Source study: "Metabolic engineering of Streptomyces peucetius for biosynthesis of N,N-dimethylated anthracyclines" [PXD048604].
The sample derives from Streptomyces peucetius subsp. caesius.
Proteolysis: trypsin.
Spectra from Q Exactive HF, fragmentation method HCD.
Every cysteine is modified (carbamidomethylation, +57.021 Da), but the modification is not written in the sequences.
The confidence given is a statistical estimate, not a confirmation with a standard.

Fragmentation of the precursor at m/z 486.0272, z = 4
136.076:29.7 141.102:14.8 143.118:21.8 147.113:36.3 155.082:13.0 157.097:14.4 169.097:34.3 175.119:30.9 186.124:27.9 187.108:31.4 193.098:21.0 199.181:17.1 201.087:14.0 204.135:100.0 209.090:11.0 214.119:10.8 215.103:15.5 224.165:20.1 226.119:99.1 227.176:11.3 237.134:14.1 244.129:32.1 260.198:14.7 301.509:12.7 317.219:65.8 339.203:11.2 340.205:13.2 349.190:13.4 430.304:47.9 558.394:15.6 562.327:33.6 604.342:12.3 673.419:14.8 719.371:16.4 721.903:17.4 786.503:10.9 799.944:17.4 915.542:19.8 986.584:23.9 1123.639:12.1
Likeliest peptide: VDKGVGYVHAEIDKLLGK
Certainty: confident, 99%
Close rivals: n/a
Modified residues: none
Formula: C88H145N23O26
Error: +3.4 ppm
Explained intensity: 65%
Bonds covered: 14 of 17
Observed mass: 1940.080 Da
Assigned peaks:
136.076:29.7 [imm Y] 141.102:14.8 [?] 143.118:21.8 [?] 147.113:36.3 [y1] 155.082:13.0 [?] 157.097:14.4 [GV internal] 169.097:34.3 [?] 175.119:30.9 [?] 186.124:27.9 [y2-H2O] 187.108:31.4 [a2] 193.098:21.0 [?] 199.181:17.1 [LL-CO internal] 201.087:14.0 [AE internal] 204.135:100.0 [y2] 209.090:11.0 [?] 214.119:10.8 [GVG internal] 215.103:15.5 [b2] 224.165:20.1 [?] 226.119:99.1 [?] 227.176:11.3 [LL internal] 237.134:14.1 [VH internal] 244.129:32.1 [DK internal] 260.198:14.7 [?] 301.509:12.7 [?] 317.219:65.8 [y3] 339.203:11.2 [?] 340.205:13.2 [?] 349.190:13.4 [?] 430.304:47.9 [y4] 558.394:15.6 [y5] 562.327:33.6 [y10++] 604.342:12.3 [?] 673.419:14.8 [y6] 719.371:16.4 [b7] 721.903:17.4 [y13++] 786.503:10.9 [y7] 799.944:17.4 [y15++] 915.542:19.8 [y8] 986.584:23.9 [y9] 1123.639:12.1 [y10]